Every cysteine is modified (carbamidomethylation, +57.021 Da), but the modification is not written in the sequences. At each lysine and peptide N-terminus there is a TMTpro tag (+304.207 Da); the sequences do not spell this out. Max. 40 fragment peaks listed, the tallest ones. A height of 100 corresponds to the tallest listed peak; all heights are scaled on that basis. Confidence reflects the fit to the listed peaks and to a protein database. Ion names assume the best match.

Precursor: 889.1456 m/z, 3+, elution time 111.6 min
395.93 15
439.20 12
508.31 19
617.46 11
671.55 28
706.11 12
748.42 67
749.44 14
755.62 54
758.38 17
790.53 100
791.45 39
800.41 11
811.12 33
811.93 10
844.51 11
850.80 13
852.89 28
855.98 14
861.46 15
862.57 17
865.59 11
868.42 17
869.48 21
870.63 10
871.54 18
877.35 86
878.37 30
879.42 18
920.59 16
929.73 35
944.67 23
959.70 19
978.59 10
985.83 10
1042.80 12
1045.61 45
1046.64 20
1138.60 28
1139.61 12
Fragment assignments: 790.53 y5 | 877.35 y6 | 748.42 b4 | 755.62 b12-18(2+) | 1045.61 b7 | 791.45 y5+i | 929.73 b15-18(2+) | 811.12 y13(2+) | 878.37 y6+i | 1138.60 y8 | 671.55 b10(2+) | 944.67 b6 | 1046.64 b7+i | 508.31 y2 | 959.70 y16(2+) | 861.46 y14(2+) | 395.93 y5(2+) | 749.44 b4+i | 706.11 b11-18(2+) | 1139.61 y8+i | 617.46 b3 | 844.51 b13(2+) | 978.59 y7
Possible sequences:
1. QALMPVTPQASVCTSPGQGK 90%
Calculated mass: 2664.4224 Da; Backbone bonds with an ion: 10 of 19; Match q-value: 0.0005; Protein: Serine/threonine-protein kinase D3 (PRKD3, O94806); Location: 529-548; Taxon: Homo sapiens

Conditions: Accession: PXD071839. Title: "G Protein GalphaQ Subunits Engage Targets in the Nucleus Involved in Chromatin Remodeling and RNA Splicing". Sample organism: Homo sapiens. Sample details: strain: HEK293A; material: cells; extract: streptavidin pulldown of biotinylated proteins; multiplexed conditions: Galphaq(Q209L)-TurboID, Galphaq(wild type)-TurboID, TurboID-CaaX control. The peptides come from proteins digested with trypsin. Acquisition details: instrument Orbitrap Fusion, fragmentation CID. Expect fragment mass errors of up to 0.5 m/z.